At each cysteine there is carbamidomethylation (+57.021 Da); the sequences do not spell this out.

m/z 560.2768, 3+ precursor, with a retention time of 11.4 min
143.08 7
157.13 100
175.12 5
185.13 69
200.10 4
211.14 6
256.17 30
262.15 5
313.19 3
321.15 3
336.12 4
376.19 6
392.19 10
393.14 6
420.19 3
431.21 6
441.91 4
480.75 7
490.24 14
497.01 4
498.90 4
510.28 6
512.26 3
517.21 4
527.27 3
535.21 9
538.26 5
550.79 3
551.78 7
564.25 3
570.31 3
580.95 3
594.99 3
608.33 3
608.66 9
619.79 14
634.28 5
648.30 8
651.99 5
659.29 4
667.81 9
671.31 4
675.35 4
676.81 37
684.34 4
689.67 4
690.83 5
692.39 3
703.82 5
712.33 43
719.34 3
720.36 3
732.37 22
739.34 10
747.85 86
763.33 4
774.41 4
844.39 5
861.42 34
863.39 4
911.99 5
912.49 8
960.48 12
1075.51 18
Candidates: {"ALAAGGYDVEK[+114.0429]NNSR": 0.99}
Elemental formula: C69H111N23O26 | Monoisotopic mass: 1677.8071 Da | Precursor error: +0.9 ppm | Backbone bonds with an ion: 13 of 14 | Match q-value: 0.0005 | Protein match: Histone H1.5 (H1-5, P16401) | Protein positions: 68-82
Peak labels:
143.08 int AA
157.13 a2
175.12 y1
185.13 b2
200.10 int AAG
256.17 b3
262.15 y2
313.19 int LAAG
336.12 int GYD
376.19 y3
393.14 int GGYD
431.21 y6++
480.75 y7++
490.24 y4
498.90 y13+++
538.26 y8++
619.79 y9++
648.30 y10++
667.81 y11-H2O++
676.81 y11++
703.82 y12-NH3++
712.33 y12++
719.34 b8
732.37 y5
739.34 y13-NH3++
747.85 y13++
844.39 y6-NH3
861.42 y6
960.48 y7
1075.51 y8

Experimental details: Source organism: Homo sapiens. Experimental condition: treatment: vehicle (DMSO). Digestion of the proteins employed trypsin. The instrument was Orbitrap Fusion Lumos, and the fragmentation method was HCD.